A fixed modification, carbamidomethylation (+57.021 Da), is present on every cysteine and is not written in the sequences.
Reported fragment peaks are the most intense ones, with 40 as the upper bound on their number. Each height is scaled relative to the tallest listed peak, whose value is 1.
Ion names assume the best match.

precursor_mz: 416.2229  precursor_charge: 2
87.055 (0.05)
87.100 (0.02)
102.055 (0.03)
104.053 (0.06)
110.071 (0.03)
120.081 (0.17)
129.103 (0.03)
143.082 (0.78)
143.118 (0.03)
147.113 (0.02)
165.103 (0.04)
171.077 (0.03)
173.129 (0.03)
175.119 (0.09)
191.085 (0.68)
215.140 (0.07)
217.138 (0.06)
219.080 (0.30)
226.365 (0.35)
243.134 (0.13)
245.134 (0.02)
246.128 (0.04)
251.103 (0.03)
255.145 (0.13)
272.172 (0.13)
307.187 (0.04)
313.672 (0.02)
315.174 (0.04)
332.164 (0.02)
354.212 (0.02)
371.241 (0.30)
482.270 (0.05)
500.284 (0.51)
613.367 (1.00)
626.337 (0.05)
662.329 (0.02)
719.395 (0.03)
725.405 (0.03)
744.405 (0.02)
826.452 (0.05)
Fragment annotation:
y1 +R 175.119
y2 +P 272.172
y3 +V 371.241
y4 +E 500.284
y5 +L 613.367
y5++ 307.187
y6 +M 744.405
b2 +SM 219.080
b3 +L 332.164
y2-NH3 255.145
y3-NH3 354.212
y4-H2O 482.270
a2 191.085
internal LE-CO 215.140
internal ML-CO 217.138
internal LE 243.134
internal ML 245.134
E immonium 102.055
M immonium 104.053
Peptide call: SMLEVPR (confident, 99%)
PTMs: none | Chemical formula: C35H62N10O11S | Monoisotopic mass: 830.4320 Da | Intensity explained: 66%

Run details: organism=Homo sapiens. Sample details: strain: MCF7; material: cells; extract: pan-14-3-3 immunoprecipitation. The digesting enzyme was trypsin. Measured on Orbitrap Exploris 480 (HCD).